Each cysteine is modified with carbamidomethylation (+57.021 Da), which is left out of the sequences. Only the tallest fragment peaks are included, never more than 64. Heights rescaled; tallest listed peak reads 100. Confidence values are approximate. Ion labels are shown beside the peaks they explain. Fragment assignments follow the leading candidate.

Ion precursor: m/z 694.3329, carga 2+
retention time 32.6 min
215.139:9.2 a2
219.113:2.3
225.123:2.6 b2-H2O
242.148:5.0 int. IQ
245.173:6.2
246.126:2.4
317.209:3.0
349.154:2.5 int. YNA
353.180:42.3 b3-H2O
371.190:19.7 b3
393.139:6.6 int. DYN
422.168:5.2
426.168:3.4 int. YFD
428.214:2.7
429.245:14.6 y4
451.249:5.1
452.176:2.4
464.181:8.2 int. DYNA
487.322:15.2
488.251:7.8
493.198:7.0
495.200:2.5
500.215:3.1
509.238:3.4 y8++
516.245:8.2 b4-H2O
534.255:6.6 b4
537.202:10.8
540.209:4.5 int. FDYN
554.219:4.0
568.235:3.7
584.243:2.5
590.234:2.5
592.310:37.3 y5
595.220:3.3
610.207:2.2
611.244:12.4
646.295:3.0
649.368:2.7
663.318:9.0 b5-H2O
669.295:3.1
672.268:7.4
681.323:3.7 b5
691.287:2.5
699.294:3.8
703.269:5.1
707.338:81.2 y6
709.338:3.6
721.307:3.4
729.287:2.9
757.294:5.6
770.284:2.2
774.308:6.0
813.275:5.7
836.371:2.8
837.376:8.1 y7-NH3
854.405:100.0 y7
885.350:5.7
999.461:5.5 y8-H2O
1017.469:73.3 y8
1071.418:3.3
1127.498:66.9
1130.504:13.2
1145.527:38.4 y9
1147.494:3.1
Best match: EIQYFDYNAPK, 99%
PTMs: none
Chemical formula: C65H90N14O20
Calculated monoisotopic mass: 1386.6456 Da
Precursor mass error: +4.1 ppm
Explained intensity: 66%
Precursor neutral mass: 1386.651 Da
Order not shown by the fragments: E1-I2, N8-K11

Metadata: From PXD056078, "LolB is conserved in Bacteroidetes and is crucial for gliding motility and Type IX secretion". Sample source (organism): Flavobacterium johnsoniae. The proteins underwent trypsin digestion. The instrument was timsTOF Pro.